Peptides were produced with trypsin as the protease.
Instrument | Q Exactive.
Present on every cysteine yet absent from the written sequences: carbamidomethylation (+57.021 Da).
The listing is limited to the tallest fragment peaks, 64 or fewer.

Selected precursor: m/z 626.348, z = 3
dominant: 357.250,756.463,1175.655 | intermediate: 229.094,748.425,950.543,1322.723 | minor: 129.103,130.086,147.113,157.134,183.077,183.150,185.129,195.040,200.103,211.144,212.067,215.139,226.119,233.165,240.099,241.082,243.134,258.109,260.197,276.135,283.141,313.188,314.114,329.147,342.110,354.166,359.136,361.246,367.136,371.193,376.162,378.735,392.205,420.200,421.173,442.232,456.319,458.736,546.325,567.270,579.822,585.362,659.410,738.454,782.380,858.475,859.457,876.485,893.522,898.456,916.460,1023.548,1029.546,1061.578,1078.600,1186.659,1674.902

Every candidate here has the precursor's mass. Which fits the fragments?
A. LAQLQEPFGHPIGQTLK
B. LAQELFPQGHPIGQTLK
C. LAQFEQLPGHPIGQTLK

Answer: B, LAQELFPQGHPIGQTLK. Matching b and y ions: 11 for A, 15 for B and 11 for C.

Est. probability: 0.99
Marked peaks:
1175.655	y11
756.463	y7
950.543	y9
1322.723	y12
147.113	y1
546.325	y5
157.134	a2
1674.902	y15-H2O
420.200	internal PQGH
258.109	internal QE
1061.578	y10-NH3
371.193	internal QEL
183.150	internal PI-CO
226.119	internal PQ
200.103	internal AQ
129.103	y1-H2O
185.129	b2
260.197	y2
130.086	y1-NH3
893.522	y8
243.134	internal EL
329.147	internal AQE
313.188	b3
211.144	internal PI
215.139	internal TL
659.410	y6
283.141	internal PQG
442.232	b4
1078.600	y10
738.454	y7-H2O
579.822	y11-NH3^2
361.246	y3
240.099	internal QE-H2O
378.735	y7^2
Likely interfering peptide: NNFQYEVPLK [z=2] - b2 229.094, y3 357.250, b3 376.162, y4 456.319, y5 585.362, y6 748.425, y7 876.485, y8 1023.548